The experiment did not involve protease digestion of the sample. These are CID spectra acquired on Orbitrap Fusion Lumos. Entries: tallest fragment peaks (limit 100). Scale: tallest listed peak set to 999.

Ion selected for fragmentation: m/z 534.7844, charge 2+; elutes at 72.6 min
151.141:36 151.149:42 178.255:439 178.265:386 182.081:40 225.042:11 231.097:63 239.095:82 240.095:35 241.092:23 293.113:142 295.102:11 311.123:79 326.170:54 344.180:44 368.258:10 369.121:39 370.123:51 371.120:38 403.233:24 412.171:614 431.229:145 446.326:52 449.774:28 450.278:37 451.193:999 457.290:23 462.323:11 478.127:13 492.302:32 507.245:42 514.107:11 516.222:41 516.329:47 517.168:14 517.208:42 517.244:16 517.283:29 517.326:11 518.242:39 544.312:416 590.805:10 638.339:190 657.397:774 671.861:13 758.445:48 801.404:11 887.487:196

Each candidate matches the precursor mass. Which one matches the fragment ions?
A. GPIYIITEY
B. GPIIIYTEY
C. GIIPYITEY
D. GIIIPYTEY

Candidate A.

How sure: 0.99
Assignments: y1 = 182.081, y2 = 311.123, y3 = 412.171, y5 = 638.339, y6 = 801.404, b4 = 431.229, b5 = 544.312, b6 = 657.397, b7 = 758.445, b8 = 887.487, y2-18 = 293.113, y4-18 = 507.245, a4 = 403.233, internal-TE = 231.097, internal-ITE-18 = 326.170, internal-ITE = 344.180